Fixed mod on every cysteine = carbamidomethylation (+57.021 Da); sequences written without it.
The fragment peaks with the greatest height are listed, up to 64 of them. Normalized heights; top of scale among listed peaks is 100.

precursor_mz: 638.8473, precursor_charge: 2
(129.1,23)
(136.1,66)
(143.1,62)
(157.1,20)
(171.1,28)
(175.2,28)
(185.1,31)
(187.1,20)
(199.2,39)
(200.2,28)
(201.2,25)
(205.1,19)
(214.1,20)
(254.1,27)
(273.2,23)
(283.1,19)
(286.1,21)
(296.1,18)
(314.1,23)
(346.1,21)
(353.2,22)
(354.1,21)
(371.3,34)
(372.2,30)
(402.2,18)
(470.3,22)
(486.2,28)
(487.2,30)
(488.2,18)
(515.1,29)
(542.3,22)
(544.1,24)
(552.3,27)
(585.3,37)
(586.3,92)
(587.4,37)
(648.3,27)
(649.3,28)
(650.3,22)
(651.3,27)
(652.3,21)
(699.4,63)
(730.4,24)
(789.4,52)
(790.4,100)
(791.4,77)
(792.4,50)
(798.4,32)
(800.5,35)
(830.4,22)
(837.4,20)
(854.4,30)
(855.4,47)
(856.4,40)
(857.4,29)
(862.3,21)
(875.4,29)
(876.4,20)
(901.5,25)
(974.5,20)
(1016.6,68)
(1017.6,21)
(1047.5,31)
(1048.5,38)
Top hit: YPDTTLALVGAR (0.99)
Theoretical neutral mass: 1275.6823 Da; Precursor error: -1.8 ppm; Bond coverage: 8 of 11; Source protein: Glycosyl transferase, group 1 (Tery_0146, Q11A33); Position in protein: 260-271; Protein's organism: Trichodesmium erythraeum; Measured neutral mass: 1275.680 Da; Order not shown by the fragments: Y1-P2, A7-L8, G10-A11
Explained peaks: 586.3 y6+; 1016.6 y10+; 699.4 y7+; 587.4 y6+ 13C; 800.5 y8+; 875.4 b8+; 175.2 y1+; 901.5 y9+; 1017.6 y10+ 13C; 286.1 y3-NH3+; 974.5 b9+; 876.4 b8+ 13C; 157.1 y1-H2O+; 402.2 y4+

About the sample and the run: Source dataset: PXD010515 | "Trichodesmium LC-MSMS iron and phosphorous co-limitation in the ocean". Sample origin: Trichodesmium erythraeum IMS101. Digestion enzyme: trypsin. MS/MS acquired on Orbitrap Fusion. Fragment tolerance: 0.5 m/z.